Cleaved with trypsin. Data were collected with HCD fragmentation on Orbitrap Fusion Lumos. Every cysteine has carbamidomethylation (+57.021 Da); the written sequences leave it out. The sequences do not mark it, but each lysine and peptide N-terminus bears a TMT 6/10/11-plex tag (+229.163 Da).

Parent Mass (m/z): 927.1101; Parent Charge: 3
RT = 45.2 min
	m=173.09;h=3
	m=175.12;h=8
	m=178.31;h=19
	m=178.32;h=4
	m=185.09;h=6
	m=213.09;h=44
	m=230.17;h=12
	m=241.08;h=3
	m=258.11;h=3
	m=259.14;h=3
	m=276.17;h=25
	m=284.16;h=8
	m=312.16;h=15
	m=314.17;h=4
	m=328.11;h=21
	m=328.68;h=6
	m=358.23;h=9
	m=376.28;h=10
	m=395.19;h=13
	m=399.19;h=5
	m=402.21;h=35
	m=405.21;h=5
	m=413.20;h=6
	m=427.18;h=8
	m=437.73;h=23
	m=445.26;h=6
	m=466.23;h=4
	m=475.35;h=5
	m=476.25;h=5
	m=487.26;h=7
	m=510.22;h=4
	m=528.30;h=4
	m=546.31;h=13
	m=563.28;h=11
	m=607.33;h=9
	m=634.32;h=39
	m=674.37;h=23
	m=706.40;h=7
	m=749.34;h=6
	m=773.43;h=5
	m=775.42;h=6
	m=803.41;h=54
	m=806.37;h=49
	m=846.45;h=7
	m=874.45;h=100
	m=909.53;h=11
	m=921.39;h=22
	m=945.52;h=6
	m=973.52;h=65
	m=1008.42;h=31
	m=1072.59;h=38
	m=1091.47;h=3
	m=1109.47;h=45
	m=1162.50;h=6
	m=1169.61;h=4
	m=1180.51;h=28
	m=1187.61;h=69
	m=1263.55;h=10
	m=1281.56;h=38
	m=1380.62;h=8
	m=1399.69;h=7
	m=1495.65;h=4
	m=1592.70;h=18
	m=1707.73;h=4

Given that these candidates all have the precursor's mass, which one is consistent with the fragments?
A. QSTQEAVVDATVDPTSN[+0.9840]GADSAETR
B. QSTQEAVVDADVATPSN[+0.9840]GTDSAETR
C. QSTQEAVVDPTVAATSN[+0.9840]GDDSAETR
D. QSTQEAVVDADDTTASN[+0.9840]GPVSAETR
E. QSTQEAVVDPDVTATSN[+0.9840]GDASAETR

E, QSTQEAVVDPDVTATSN[+0.9840]GDASAETR.

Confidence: very high
Annotation:
173.09 → int. TA
175.12 → y1
185.09 → int. DP-CO
213.09 → int. DP
230.17 → tag ion
258.11 → int. QE
259.14 → y2-NH3
276.17 → y2
312.16 → int. VDP
314.17 → int. VVD
328.11 → int. DPD
358.23 → b1
405.21 → y3
413.20 → int. PDVT
427.18 → int. VDPD
445.26 → b2
476.25 → y4
528.30 → b3-H2O
546.31 → b3
563.28 → y5
634.32 → y6
674.37 → b4
749.34 → y7
775.42 → a5
803.41 → b5
806.37 → y8
846.45 → a6
874.45 → b6
921.39 → y9
945.52 → a7
973.52 → b7
1008.42 → y10
1072.59 → b8
1091.47 → y11-H2O
1109.47 → y11
1162.50 → y12-H2O
1169.61 → b9-H2O
1180.51 → y12
1187.61 → b9
1263.55 → y13-H2O
1281.56 → y13
1380.62 → y14
1399.69 → b11
1495.65 → y15
1592.70 → y16
1707.73 → y17